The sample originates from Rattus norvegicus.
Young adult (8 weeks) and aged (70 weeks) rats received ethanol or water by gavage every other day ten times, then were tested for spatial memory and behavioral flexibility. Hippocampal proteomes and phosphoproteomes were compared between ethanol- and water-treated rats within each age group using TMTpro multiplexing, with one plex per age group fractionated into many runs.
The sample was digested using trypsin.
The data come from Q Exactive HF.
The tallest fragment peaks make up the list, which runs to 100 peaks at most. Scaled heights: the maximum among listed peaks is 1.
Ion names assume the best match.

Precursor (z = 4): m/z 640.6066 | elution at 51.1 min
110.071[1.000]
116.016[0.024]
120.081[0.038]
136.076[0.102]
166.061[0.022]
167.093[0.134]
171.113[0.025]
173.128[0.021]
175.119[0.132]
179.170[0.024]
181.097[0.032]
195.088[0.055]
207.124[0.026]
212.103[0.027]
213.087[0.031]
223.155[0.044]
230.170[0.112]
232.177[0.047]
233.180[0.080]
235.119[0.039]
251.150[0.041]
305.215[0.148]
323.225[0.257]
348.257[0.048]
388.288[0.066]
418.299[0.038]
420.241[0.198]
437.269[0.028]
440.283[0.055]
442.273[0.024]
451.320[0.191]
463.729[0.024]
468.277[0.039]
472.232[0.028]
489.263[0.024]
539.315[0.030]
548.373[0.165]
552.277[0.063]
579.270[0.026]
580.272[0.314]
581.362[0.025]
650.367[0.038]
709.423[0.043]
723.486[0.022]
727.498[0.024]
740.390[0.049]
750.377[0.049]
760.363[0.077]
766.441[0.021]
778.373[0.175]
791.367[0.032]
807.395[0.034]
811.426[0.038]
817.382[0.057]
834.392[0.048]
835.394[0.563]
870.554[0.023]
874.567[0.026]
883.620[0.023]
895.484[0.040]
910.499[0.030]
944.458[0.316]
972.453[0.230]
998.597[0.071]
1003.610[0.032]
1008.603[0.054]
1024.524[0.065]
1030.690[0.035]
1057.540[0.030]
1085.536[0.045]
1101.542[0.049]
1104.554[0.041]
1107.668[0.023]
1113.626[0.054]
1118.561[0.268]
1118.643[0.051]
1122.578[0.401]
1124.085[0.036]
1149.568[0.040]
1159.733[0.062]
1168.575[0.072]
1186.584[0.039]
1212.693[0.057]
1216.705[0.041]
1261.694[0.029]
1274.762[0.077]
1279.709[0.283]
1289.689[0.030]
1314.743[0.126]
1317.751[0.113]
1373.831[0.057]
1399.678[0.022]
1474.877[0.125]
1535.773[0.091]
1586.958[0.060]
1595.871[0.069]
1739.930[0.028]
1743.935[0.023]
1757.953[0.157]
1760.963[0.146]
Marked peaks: {"y_1": 451.320, "y_2": 883.620, "y_3": 1030.690, "y_4": 1159.733, "y_5": 1274.762, "y_6": 1373.831, "y_7": 1474.877, "b_1": 420.241, "b_2": 580.272, "b_4": 778.373, "b_5": 835.394, "b_6": 972.453, "b_7": 1085.536, "b_8": 1186.584, "b_4-H2O": 760.363, "b_5-H2O": 817.382, "b_8-H2O": 1168.575, "a_2": 552.277, "a_4": 750.377, "a_5": 807.395, "a_6": 944.458, "a_7": 1057.540, "imm. H": 110.071, "imm. F": 120.081, "cleaved tag": 305.215}
Sequence: (+304.21)-DC(+57.02)PTGHLTVDEFK(+304.21)K(+304.21)
Chance of being right: 0.99
Other contenders: none
Calculated mass: 2558.3984 Da; Mass error: -0.4 ppm; Matched intensity: 46%; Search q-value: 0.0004; Protein: Hippocalcin-like protein 1 (Hpcal1, P62749); Location: 37-50; Taxon: Rattus norvegicus; Residues the ladder does not order: P3-T4
Probably co-isolated: (+304.21)-IYQGEELPHPK(+304.21) [z=3] - y_2 548.373, b_2 581.362, b_3 709.423, b_4 766.441, b_5 895.484, b_6 1024.524